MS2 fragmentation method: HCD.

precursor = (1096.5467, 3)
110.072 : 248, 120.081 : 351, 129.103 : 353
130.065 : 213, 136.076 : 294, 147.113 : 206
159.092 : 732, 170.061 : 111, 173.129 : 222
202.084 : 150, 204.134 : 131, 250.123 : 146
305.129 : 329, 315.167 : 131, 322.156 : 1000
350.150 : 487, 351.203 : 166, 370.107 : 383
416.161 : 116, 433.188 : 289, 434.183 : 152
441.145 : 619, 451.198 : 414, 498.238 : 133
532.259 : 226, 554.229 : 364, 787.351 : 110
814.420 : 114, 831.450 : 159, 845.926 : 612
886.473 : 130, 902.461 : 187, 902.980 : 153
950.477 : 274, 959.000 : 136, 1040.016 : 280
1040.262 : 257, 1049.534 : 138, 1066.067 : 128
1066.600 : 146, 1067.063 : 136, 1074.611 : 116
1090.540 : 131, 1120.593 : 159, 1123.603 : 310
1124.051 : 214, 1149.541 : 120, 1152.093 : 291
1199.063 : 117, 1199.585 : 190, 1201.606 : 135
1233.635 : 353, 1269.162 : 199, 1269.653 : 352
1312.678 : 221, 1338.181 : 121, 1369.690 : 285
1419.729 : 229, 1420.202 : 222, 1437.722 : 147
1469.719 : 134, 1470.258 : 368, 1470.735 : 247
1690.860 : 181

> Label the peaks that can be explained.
{"y1": 147.113, "y2": 204.134, "y3": 351.203, "y4": 498.238, "y8": 950.477, "y9": 1049.534, "y14": 1690.860, "y14++": 845.926, "y15++": 902.461, "y16++": 959.000, "y18++": 1066.067, "y19++": 1123.603, "y20++": 1152.093, "y21++": 1233.635, "y22++": 1269.162, "y23++": 1312.678, "y24++": 1369.690, "y26++": 1469.719, "b2": 350.150, "b3": 451.198, "y1-H2O": 129.103, "y8-CH4SO": 886.473, "b3-H2O": 433.188, "b4-H2O": 532.259, "a2": 322.156, "prec-H2O+++": 1090.540, "internal NS": 202.084, "internal TVN": 315.167, "imm F": 120.081, "imm Y": 136.076, "imm W": 159.092, "y22++ iso1": 1269.653}

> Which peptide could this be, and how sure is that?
{"WYTVNSAYGDTIIIPC[Carbamidomethyl]RLDVPQNLM[Oxidation]FGK": 0.99}

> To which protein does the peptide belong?
CD166 antigen (ALCAM, Q13740), residues 28 to 55.

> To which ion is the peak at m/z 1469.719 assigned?
m/z 1469.719 is y26++: the last 26 residues (TVNSAYGDTIIIPCRLDVPQNLMFGK), charge 2+.